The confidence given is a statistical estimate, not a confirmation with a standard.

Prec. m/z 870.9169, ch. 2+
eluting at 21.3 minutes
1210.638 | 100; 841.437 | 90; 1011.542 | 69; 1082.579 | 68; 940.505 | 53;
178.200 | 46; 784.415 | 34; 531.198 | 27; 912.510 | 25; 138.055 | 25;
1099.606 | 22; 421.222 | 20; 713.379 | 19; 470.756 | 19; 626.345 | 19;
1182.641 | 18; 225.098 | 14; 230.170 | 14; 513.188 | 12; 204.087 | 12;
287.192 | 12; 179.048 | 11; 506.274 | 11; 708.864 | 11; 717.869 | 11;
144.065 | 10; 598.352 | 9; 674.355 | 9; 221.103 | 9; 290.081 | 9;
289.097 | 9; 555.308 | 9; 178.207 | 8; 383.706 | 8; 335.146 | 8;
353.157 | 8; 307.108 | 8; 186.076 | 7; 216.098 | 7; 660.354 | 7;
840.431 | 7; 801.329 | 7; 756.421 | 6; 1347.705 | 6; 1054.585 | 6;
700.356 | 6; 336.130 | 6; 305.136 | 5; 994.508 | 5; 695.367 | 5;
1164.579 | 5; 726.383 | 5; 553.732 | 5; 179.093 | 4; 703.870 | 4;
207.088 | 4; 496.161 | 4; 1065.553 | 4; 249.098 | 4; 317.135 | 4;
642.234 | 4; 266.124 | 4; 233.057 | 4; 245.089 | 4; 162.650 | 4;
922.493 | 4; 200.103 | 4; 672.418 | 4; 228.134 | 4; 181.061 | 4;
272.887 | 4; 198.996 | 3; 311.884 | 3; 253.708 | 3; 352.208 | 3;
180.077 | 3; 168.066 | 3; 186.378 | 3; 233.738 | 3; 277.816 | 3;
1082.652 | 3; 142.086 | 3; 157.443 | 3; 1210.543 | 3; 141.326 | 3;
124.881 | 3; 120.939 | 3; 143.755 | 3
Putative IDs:
* [+229.1629]-GPNGASAGVAAQHSQC[+57.0215] (99%)
Mods: a TMT 6/10/11-plex tag on the N-terminus and carbamidomethylation on C16
Formula: C67[13C]4H114N23[15N]O25S
Error: -1.1 ppm
Backbone bonds with an ion: 13 of 15
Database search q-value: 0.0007
Protein: Pyruvate dehydrogenase E1 component subunit beta, mitochondrial (Pdhb, Q9D051)
Residues: 146-161
Measured neutral mass: 1739.819 Da
Peaks accounted for:
179.048: y1
200.103: internal-AQ
207.088: internal-HS-H2O
216.098: internal-SQ
225.098: internal-HS
228.134: internal-AGV
230.170: tag ion
266.124: internal-QH
287.192: b1
289.097: y2-H2O
290.081: y2-NH3
307.108: y2
335.146: internal-QHS-H2O
353.157: internal-QHS
513.188: y4-H2O
531.198: y4
555.308: b4
598.352: a5
626.345: b5
642.234: y5-NH3
674.355: b13(2+)
695.367: b6-H2O
708.864: b14-H2O(2+)
713.379: b6
717.869: b14(2+)
756.421: a7
784.415: b7
801.329: y7
841.437: b8
912.510: a9
922.493: b9-H2O
940.505: b9
994.508: b10-NH3
1011.542: b10
1054.585: a11
1065.553: b11-NH3
1082.579: b11
1182.641: a12
1210.638: b12
1347.705: b13

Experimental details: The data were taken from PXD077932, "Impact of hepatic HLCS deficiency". The sample was sourced from Mus musculus. Sample details: run type: fraction series; material: liver; genotype: Hlcs floxed; time: 24 h fasted; tmt mix: eGFP-injected control and iCre-injected Hlcs liver knockout; fraction: 8. For digestion, trypsin was used. MS2 spectra: HCD, acquired on Orbitrap Fusion Lumos.